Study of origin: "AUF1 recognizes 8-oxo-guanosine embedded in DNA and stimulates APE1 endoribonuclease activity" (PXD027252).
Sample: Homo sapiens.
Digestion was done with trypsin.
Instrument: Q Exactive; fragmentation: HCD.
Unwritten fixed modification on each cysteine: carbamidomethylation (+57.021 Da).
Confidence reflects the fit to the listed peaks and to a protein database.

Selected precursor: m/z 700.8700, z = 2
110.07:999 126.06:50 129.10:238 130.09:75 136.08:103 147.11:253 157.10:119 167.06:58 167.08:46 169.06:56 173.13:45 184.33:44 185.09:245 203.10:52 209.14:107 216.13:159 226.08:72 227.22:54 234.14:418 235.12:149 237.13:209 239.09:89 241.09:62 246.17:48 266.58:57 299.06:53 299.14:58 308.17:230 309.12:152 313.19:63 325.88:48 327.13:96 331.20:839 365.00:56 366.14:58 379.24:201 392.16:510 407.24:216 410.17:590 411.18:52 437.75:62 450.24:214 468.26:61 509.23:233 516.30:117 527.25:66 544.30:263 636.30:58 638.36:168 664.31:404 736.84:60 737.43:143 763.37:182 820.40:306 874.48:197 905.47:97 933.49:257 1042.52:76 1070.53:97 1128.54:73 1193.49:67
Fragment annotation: imm. H (110.07); y_1-H2O (129.10); y_1-NH3 (130.09); y_1 (147.11); int. VG (157.10); int. PS-H2O (167.08); b_2 (169.06); int. PS (185.09); int. TT (203.10); int. VH-CO (209.14); y_2-H2O (216.13); b_3 (226.08); y_2 (234.14); int. HP (235.12); int. VH (237.13); a_4 (299.14); int. GIH (308.17); b_4-H2O (309.12); y_3-H2O (313.19); b_4 (327.13); y_3 (331.20); int. HVGI (407.24); b_5-H2O (410.17); y_8^2+ (437.75); y_4-H2O (450.24); y_4 (468.26); b_6-H2O (509.23); b_6 (527.25); y_6 (638.36); b_7 (664.31); y_7 (737.43); b_8 (763.37); b_9 (820.40); y_8 (874.48); b_10 (933.49); b_11 (1070.53)
ID: AN[-17.0265]GTTVHVGIHPSK
Reliability: moderate, 75%
Observed mass: 1399.725 Da